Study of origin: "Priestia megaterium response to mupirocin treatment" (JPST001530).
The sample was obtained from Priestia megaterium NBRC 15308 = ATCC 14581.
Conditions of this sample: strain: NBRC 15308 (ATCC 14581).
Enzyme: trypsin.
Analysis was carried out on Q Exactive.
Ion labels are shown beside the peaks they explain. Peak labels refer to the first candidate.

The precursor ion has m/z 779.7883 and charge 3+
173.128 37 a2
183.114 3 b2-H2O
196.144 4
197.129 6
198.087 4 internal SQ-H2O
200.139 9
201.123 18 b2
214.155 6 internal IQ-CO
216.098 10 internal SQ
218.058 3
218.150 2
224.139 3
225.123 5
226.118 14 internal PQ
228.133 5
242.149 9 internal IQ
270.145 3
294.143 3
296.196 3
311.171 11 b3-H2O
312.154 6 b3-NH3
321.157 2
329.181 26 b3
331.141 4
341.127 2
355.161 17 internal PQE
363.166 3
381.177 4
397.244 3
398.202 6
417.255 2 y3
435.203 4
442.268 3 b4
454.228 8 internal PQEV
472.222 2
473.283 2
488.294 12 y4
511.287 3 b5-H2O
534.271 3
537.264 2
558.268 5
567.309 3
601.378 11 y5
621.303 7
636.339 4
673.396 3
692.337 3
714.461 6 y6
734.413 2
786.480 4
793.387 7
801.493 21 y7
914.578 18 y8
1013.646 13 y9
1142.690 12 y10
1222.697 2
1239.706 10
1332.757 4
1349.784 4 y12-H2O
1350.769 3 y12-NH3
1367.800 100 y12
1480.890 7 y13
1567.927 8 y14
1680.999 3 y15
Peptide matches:
#1 SIQLSQLSLPQEVLSLLANRK	very strong
Mods: none | Monoisotopic mass: 2336.3427 Da | Explained intensity: 74% | Bonds covered: 15 of 20 | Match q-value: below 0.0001 | Protein's organism: Priestia megaterium | Neutral mass: 2336.343 Da | Order not fixed by the main ion series: S1-I2, S5-Q6, P10-Q11, N19-K21